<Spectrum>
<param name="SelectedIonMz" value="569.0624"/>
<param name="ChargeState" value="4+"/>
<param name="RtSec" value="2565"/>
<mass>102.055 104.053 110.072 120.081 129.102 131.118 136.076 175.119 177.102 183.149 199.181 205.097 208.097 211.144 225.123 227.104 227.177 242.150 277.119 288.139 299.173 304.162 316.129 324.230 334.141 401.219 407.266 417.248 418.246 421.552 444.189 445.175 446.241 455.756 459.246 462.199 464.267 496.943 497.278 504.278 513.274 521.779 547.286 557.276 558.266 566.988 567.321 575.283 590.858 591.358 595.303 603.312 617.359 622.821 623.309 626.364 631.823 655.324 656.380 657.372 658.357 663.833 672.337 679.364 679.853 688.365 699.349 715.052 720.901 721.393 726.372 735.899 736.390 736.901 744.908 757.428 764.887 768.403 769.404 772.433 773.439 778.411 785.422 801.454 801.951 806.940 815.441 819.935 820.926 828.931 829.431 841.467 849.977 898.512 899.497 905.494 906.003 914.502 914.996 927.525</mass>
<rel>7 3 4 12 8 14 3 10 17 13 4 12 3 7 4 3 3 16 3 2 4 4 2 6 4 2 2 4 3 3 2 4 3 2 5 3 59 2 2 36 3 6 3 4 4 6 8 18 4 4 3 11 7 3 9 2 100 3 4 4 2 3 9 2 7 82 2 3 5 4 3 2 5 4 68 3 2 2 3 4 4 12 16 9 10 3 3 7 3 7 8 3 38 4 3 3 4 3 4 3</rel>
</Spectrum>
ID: LQGFEPILLGYDHFLARQR [secure, 99%]
Molecular formula: C106H161N29O27 | Mass error: +3.9 ppm | Explained intensity: 77% | Bond coverage: 12 of 18 | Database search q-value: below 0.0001 | Source protein: D-3-phosphoglycerate dehydrogenase (Amuc_0705, B2UQ07) | Protein's organism: Akkermansia muciniphila | Measured neutral mass: 2272.220 Da | Stretches of unproven order: L1-Q2, H13-Q18
Fragment matches: 102.055 [imm(E)]; 110.072 [imm(H)]; 120.081 [imm(F)]; 136.076 [imm(Y)]; 175.119 [y1]; 177.102 [int(GF-CO)]; 183.149 [int(PI-CO)]; 199.181 [int(IL-CO)]; 205.097 [int(GF)]; 211.144 [int(PI)]; 225.123 [b2-NH3]; 227.104 [int(EP)]; 227.177 [int(IL)]; 242.150 [b2]; 277.119 [int(FE)]; 299.173 [b3]; 316.129 [int(GFE-H2O)]; 324.230 [int(PIL)]; 334.141 [int(GFE)]; 418.246 [a4]; 421.552 [y10+++]; 446.241 [b4]; 455.756 [y7-NH3++]; 459.246 [y11+++]; 462.199 [int(QGFE)]; 464.267 [y7++]; 496.943 [y12+++]; 497.278 [y12+++ M+1]; 513.274 [y8-NH3++]; 521.779 [y8++]; 547.286 [a5]; 557.276 [b5-H2O]; 566.988 [y14+++]; 567.321 [y14+++ M+1]; 575.283 [b5]; 603.312 [y9++]; 622.821 [y10-H2O++]; 623.309 [y10-NH3++]; 631.823 [y10++]; 672.337 [b6]; 679.364 [y11-H2O++]; 679.853 [y11-NH3++]; 688.365 [y11++]; 735.899 [y12-H2O++]; 736.390 [y12-NH3++]; 744.908 [y12++]; 757.428 [a7]; 768.403 [b7-NH3]; 773.439 [y6-NH3]; 785.422 [b7]; 801.454 [y13++]; 801.951 [y13++ M+1]; 841.467 [y14-NH3++]; 849.977 [y14++]; 898.512 [b8]; 905.494 [y15-H2O++]; 906.003 [y15-H2O++ M+1]; 914.502 [y15++]; 914.996 [y15++ M+1]; 927.525 [y7]

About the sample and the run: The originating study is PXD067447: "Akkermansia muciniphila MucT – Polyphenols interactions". The sample was sourced from Akkermansia muciniphila ATCC BAA-835. Experimental condition: strain: MucT (ATCC BAA-835); material: cells; medium: basal medium; treatment: vehicle control; time: 12 h. The digest was prepared with trypsin. Instrument: Orbitrap Exploris 480 (fragmentation by HCD).